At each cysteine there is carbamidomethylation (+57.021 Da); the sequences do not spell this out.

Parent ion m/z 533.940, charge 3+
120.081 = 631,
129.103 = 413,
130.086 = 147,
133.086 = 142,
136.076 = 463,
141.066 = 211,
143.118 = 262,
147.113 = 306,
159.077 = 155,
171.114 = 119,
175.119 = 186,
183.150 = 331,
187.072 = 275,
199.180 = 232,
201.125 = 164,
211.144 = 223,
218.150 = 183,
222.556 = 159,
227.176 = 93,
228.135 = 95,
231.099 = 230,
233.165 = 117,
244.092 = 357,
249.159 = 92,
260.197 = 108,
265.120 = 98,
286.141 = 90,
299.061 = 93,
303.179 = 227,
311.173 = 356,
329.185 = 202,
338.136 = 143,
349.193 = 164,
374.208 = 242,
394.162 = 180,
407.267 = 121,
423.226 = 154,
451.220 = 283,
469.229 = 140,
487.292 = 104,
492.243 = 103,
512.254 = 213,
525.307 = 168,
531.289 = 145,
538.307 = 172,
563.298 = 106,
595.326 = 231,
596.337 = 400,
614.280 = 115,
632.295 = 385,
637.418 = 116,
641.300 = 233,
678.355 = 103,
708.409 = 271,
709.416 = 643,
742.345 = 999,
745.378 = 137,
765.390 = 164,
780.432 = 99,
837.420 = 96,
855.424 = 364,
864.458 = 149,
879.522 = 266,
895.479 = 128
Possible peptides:
1. EEPIYIITEYMAK (secure, 99%)
PTMs: none
Bond coverage: 9 of 12
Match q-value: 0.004
Protein: Tyrosine-protein kinase Lyn (LYN, P07948)
Location: 312-324
Species: Homo sapiens
Neutral mass: 1598.798 Da
Stretches of unproven order: E1-I4
Peak labels:
120.081 = 631 [?],
129.103 = 413 [y1-H2O],
130.086 = 147 [y1-NH3],
133.086 = 142 [?],
136.076 = 463 [Imm-Y],
141.066 = 211 [?],
143.118 = 262 [?],
147.113 = 306 [y1],
159.077 = 155 [?],
171.114 = 119 [?],
175.119 = 186 [?],
183.150 = 331 [?],
187.072 = 275 [?],
199.180 = 232 [?],
201.125 = 164 [y2-NH3],
211.144 = 223 [?],
218.150 = 183 [y2],
222.556 = 159 [?],
227.176 = 93 [?],
228.135 = 95 [?],
231.099 = 230 [a2],
233.165 = 117 [?],
244.092 = 357 [?],
249.159 = 92 [?],
260.197 = 108 [?],
265.120 = 98 [?],
286.141 = 90 [?],
299.061 = 93 [?],
303.179 = 227 [?],
311.173 = 356 [?],
329.185 = 202 [?],
338.136 = 143 [b3-H2O],
349.193 = 164 [y3],
374.208 = 242 [int PIY],
394.162 = 180 [int TEY],
407.267 = 121 [?],
423.226 = 154 [?],
451.220 = 283 [b4-H2O],
469.229 = 140 [b4],
487.292 = 104 [int PIYI],
492.243 = 103 [?],
512.254 = 213 [y4],
525.307 = 168 [?],
531.289 = 145 [?],
538.307 = 172 [?],
563.298 = 106 [?],
595.326 = 231 [?],
596.337 = 400 [?],
614.280 = 115 [b5-H2O],
632.295 = 385 [b5],
637.418 = 116 [?],
641.300 = 233 [y5],
678.355 = 103 [?],
708.409 = 271 [?],
709.416 = 643 [?],
742.345 = 999 [y6],
745.378 = 137 [b6],
765.390 = 164 [?],
780.432 = 99 [?],
837.420 = 96 [y7-H2O],
855.424 = 364 [y7],
864.458 = 149 [?],
879.522 = 266 [?],
895.479 = 128 [?]

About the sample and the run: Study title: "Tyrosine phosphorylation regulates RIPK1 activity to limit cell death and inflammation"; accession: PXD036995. Origin (species): Homo sapiens. Sample details: strain: HEK293T; material: cells; genotype: overexpression of Flag-tagged human RIPK1; treatment: anti-Flag pull-down of Flag-RIPK1; extract: anti-Flag immunoprecipitate, in-gel tryptic digest. Protein digestion was performed with trypsin. Data were collected with HCD fragmentation on Orbitrap Fusion.